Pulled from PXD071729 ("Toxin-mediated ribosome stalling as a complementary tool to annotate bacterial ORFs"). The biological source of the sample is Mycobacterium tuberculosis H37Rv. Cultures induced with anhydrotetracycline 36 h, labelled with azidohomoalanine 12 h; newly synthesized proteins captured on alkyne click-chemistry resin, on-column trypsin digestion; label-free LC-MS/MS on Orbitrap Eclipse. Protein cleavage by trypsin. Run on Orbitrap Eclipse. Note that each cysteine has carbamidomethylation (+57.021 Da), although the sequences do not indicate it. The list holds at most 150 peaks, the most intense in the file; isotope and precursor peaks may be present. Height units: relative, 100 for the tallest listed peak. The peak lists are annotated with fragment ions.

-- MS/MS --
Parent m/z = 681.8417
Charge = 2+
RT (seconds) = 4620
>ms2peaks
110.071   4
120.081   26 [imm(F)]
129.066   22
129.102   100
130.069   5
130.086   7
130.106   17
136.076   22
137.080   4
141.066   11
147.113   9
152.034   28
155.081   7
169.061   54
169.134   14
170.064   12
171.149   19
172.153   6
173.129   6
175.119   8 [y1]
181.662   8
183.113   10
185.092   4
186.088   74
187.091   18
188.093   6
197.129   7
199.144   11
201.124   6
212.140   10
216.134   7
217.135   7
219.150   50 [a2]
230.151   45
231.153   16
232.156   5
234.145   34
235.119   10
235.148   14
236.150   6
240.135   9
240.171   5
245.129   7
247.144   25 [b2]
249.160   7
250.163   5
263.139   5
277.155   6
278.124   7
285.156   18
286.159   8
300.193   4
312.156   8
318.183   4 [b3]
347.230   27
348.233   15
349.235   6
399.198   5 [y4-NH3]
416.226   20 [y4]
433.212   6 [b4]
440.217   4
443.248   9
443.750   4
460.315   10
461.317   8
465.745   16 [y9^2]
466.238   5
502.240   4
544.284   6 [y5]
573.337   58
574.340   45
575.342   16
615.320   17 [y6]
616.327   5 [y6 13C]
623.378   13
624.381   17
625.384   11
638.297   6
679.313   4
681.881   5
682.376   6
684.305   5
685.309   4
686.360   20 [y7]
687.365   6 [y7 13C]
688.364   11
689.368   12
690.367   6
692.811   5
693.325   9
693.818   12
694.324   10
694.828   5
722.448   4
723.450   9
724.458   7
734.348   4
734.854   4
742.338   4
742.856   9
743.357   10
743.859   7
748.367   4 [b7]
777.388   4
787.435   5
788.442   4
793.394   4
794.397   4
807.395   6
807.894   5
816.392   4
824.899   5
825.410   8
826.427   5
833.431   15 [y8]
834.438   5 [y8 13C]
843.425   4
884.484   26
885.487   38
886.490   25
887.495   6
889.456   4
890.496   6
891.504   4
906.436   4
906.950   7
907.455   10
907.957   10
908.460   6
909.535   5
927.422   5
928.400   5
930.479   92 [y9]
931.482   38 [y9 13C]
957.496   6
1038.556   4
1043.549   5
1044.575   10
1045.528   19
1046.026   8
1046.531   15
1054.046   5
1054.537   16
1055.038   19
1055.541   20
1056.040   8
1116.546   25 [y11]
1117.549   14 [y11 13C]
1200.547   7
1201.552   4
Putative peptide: FVADPFAAQPGSR
Chance of being right: 0.99
Alternative assignments: n/a
PTMs: none | Error: -2.9 ppm | Intensity explained: 21% | Bonds covered: 9 of 12 | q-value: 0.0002 | Taxon: Mycobacterium tuberculosis | Neutral mass: 1361.669 Da